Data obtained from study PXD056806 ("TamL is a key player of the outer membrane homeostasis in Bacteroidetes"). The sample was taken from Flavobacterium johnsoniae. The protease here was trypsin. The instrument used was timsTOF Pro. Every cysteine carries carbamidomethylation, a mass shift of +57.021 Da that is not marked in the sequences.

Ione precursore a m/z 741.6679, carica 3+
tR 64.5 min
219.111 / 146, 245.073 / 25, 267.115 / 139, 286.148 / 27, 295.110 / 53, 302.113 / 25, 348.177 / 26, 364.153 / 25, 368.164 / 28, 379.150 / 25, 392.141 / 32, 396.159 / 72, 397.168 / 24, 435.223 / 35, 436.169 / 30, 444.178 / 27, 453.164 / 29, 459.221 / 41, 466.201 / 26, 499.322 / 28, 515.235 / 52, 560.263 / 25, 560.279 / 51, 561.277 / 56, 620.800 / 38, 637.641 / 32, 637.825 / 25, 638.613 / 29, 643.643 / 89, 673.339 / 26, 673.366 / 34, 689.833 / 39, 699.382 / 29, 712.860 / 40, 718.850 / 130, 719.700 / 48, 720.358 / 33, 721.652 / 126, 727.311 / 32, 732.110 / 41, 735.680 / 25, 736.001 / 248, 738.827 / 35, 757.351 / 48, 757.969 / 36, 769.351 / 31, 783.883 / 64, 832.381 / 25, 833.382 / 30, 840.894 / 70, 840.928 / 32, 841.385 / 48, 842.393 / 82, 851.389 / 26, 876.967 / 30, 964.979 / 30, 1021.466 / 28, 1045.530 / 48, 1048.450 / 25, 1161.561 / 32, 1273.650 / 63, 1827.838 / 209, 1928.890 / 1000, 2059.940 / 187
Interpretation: YMTFDEYLDDEKIQEQR
How sure: 99%
Not ruled out: n/a
Mods: none | Error: -0.9 ppm | Explained intensity: 57% | Bond coverage: 9 of 16 | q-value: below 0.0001 | Observed mass: 2221.982 Da | Order not shown by the fragments: D5-E6, L8-D9, D10-K12, Q14-R17
Peaks accounted for:
y(15): 1928.890
prec-NH3³⁺: 736.001
y(14): 1827.838
y(16): 2059.940
a(2): 267.115
y(11)²⁺: 718.850
b(3): 396.159
y(13)²⁺: 840.894
y(10): 1273.650
b(2): 295.110
y(4): 560.279
y(8): 1045.530
y(5): 673.366
a(3): 368.164
y(16)-H2O²⁺: 1021.466
y(2)-NH3: 286.148
TFD internal: 364.153
prec-H2O³⁺: 735.680
y(13)-NH3²⁺: 832.381